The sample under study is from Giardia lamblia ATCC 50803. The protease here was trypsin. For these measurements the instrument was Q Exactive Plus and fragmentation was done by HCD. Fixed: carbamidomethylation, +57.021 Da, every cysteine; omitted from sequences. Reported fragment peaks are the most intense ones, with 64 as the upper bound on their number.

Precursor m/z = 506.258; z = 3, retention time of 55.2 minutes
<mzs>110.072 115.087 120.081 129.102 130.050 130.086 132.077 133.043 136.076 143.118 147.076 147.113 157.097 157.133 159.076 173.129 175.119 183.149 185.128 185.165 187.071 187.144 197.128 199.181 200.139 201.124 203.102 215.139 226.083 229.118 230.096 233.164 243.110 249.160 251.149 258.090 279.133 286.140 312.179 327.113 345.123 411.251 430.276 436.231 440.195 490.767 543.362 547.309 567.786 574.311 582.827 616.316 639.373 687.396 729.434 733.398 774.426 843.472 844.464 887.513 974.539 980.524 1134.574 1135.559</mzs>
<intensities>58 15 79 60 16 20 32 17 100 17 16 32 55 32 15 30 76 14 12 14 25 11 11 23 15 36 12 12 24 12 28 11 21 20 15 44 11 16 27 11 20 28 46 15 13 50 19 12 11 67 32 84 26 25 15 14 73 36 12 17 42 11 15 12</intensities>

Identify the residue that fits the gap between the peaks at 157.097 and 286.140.
The residue mass of glutamate (E) is 129.043, which matches the gap of 129.043.

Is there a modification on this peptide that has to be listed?
No, none to report.

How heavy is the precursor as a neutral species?
Multiplying (m/z − 1.00728) by 3 gives a neutral mass of 1515.752 Da.

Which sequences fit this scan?
#1 VGEPCSISIYVHR (very strong)

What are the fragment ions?
- 175.119: y1+
- 312.179: y2+
- 411.251: y3+
- 574.311: y4+
- 687.396: y5+
- 774.426: y6+
- 887.513: y7+
- 974.539: y8+
- 1134.574: y9+
- 567.786: y9++
- 616.316: y10++
- 157.097: b2+
- 286.140: b3+
- 129.102: a2+
- 159.076: int GE-CO
- 173.129: int SI-CO
- 187.071: int GE
- 201.124: int SI
- 230.096: int PC-CO
- 258.090: int PC
- 327.113: int PCS-H2O
- 345.123: int PCS
- 110.072: H immonium
- 133.043: C(cam) immonium
- 136.076: Y immonium

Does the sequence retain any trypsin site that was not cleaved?
Missed cleavages: none.

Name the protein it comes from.
Kinesin-3 (GL50803_00102101, A8B4Z7, Giardia intestinalis), residues 851 to 863.

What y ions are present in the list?
y1, y2, y3, y4, y5, y6, y7, y8, y9 and y10.